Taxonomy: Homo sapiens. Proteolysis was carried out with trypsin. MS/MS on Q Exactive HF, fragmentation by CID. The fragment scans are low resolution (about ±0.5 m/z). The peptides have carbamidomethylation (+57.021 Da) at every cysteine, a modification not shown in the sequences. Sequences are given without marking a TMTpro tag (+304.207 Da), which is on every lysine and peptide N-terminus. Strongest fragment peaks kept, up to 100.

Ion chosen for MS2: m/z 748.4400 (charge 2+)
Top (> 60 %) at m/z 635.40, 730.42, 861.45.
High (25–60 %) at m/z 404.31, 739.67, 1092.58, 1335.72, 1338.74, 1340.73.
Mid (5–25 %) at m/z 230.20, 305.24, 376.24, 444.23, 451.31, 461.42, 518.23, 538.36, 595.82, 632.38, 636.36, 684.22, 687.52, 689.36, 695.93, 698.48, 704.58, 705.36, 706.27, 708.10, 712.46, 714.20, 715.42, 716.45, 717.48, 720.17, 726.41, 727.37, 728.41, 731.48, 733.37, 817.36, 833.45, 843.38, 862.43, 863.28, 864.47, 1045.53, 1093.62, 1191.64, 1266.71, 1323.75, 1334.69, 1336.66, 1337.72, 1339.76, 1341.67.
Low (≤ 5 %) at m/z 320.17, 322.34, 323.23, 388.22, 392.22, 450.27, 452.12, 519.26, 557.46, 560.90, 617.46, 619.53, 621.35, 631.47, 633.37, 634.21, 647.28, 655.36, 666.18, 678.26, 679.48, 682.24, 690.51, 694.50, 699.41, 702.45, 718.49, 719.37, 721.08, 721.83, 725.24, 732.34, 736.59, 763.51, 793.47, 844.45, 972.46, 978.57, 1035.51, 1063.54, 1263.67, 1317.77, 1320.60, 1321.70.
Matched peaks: 451.31 is y1 | 538.36 is y2 | 635.40 is y3 | 763.51 is y4 | 864.47 is y5 | 978.57 is y6 | 1035.51 is y7 | 1092.58 is y8 | 404.31 is b1 | 461.42 is b2 | 632.38 is b4 | 733.37 is b5 | 861.45 is b6 | 1045.53 is b8 | 617.46 is y3-H2O | 715.42 is b5-H2O | 843.38 is b6-H2O | 376.24 is a1 | 833.45 is a6 | 739.67 is precursor-H2O++ | 452.12 is y1 iso1 | 633.37 is b4 iso1 | 636.36 is y3 iso1 | 862.43 is b6 iso1 | 1093.62 is y8 iso1
Top candidate: VGGNTQPSK (prob. 99%)
Formula: C52[13C]14H112N14[15N]4O20
Calculated mass: 1494.8651 Da
Error: +0.2 ppm
Share of listed intensity explained: 43%
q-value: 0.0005
From protein: Ubiquitin carboxyl-terminal hydrolase 1 (USP1, O94782)
Protein positions: 648-656
Observed mass: 1494.865 Da
Residues the ladder does not order: none